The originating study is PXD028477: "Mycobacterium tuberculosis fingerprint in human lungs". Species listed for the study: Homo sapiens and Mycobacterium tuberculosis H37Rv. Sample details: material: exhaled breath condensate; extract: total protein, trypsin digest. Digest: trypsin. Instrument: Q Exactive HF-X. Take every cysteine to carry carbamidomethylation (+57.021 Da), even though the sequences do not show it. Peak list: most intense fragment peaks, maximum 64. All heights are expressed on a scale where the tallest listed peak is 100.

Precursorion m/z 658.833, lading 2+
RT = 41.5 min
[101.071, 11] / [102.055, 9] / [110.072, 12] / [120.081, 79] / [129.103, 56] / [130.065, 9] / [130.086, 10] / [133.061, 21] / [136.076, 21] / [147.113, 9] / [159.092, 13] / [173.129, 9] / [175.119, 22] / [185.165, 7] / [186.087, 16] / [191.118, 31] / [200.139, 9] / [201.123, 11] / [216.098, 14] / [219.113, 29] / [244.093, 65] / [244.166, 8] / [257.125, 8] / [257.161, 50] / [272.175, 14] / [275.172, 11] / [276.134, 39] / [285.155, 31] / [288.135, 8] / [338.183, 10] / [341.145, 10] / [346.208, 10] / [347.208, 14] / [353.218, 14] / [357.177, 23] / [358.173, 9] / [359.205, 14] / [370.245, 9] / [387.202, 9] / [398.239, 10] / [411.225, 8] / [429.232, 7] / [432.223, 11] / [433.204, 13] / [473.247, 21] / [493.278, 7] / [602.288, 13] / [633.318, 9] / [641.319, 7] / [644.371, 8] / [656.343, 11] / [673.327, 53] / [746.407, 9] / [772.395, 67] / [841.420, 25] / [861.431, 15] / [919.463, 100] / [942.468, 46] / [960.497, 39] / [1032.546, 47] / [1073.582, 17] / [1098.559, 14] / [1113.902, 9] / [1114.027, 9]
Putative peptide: FAGVTGQYFAGAK
Conf.: high, 99%
Alternatives: none
Calculated mass: 1315.6561 Da | Backbone bonds with an ion: 9 of 12 | Protein match: Probable dehydrogenase/reductase (Rv0303, O07230) | Taxon: Mycobacterium tuberculosis | Observed mass: 1315.651 Da | Stretches of unproven order: F1-A2, G6-Q7, G11-A12
Peaks accounted for:
120.081: F immonium
129.103: y1-H2O
257.161: y3-H2O
942.468: y9
276.134: b3
191.118: a2
219.113: b2
841.420: y8
136.076: Y immonium
1098.559: y11
656.343: y6
275.172: y3
201.123: y2-NH3
101.071: Q immonium
346.208: y4
130.086: y1-NH3
200.139: y2-H2O
147.113: y1
493.278: y5